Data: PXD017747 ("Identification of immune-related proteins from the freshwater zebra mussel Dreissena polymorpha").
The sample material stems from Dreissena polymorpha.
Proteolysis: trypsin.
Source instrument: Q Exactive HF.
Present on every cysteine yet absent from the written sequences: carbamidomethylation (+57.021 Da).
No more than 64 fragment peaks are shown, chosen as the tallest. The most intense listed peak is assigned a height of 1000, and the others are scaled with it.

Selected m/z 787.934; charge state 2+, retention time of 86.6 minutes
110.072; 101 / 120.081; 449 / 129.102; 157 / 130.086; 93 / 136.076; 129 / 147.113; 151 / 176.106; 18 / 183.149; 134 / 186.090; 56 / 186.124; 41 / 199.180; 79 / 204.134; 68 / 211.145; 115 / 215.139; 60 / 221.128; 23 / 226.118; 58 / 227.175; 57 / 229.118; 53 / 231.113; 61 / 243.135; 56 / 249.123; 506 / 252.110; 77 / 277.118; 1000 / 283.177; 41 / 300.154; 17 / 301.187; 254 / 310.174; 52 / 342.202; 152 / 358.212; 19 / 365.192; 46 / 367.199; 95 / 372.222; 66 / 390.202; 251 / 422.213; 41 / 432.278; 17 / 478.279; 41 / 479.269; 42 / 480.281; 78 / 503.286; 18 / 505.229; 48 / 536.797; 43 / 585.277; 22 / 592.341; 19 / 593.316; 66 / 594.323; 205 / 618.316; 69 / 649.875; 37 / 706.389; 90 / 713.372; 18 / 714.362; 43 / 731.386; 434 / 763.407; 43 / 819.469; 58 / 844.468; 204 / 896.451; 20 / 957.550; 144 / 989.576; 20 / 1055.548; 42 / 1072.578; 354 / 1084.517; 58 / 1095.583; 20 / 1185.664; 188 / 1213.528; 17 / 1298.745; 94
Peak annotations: y1 +K at 147.113; y2 +Y at 310.174; y3 +G at 367.199; y4 +L at 480.281; y5 +N at 594.323; y8 +LIH at 957.550; y9 +D at 1072.578; y9++ at 536.797; y10 +L at 1185.664; y11 +L at 1298.745; y11++ at 649.875; b2 +FE at 277.118; b3 +L at 390.202; b4 +L at 503.286; b5 +D at 618.316; b9 at 1095.583; y1-H2O at 129.102; y1-NH3 at 130.086; y6-NH3 at 714.362; y9-NH3 at 1055.548; a2 at 249.123; internal LL-CO at 199.180; internal EL-CO at 215.139; internal LL at 227.175; internal LD at 229.118; internal EL at 243.135; internal HN at 252.110; internal LLD at 342.202; internal IHN at 365.192; internal HNLG at 422.213; internal LIHN at 478.279; immonium H at 110.072; immonium F at 120.081; immonium Y at 136.076
Possible identities:
  FELLDLIHNLGYK, confident, 99%
Mods: none | Bond coverage: 9 of 12 | Precursor neutral mass: 1573.853 Da | Order taken from the database: F1-E2, L6-H8